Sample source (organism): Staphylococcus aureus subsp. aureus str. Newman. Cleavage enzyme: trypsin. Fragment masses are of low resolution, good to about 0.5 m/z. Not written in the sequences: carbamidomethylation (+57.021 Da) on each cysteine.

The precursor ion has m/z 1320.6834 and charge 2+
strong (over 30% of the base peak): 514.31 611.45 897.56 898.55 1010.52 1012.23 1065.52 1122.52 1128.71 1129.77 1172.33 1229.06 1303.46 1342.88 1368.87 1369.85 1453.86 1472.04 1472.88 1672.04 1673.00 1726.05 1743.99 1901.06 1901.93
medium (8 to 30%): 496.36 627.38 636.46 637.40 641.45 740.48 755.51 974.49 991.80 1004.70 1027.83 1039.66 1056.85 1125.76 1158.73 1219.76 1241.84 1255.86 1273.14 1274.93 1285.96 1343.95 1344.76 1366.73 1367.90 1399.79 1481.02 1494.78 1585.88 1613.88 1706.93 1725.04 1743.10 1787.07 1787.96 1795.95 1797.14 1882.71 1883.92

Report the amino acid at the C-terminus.
K (lysine).

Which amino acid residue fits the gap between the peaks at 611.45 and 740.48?
A gap of 129.03 fits glutamate (E), residue mass 129.04.

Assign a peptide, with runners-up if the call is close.
AILVDVENDSIETLTETFK[Label:13C(6)15N(2)]PFDK[Label:13C(6)15N(2)]
Estimated probability: 0.99
Next best: -

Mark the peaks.
514.31 -> y4 | 898.55 -> y7 | 1027.83 -> y8 | 1128.71 -> y9 | 1241.84 -> y10 | 1342.88 -> y11 | 1472.04 -> y12 | 1672.04 -> y14 | 1787.07 -> y15 | 1901.06 -> y16 | 1065.52 -> y18 2+ | 1122.52 -> y19 2+ | 1172.33 -> y20 2+ | 1229.06 -> y21 2+ | 611.45 -> b6 | 740.48 -> b7 | 1399.79 -> b13 | 1613.88 -> b15 | 1743.10 -> b16 | 496.36 -> y4-H2O | 1219.76 -> y21-H2O 2+ | 1039.66 -> b10-NH3 | 1494.78 -> b14-H2O | 1725.04 -> b16-H2O | 1129.77 -> y9 M+1 | 1343.95 -> y11 M+1 | 1472.88 -> y12 M+1 | 1673.00 -> y14 M+1 | 1787.96 -> y15 M+1 | 1901.93 -> y16 M+1

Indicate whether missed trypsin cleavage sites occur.
No missed sites.

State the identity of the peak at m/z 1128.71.
m/z 1128.71 corresponds to y9, i.e. the last 9 residues (TETFKPFDK), charge 1+.

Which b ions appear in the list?
b6, b7, b13, b15 and b16.

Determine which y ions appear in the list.
y4, y7, y8, y9, y10, y11, y12, y14, y15, y16, y18, y19, y20 and y21.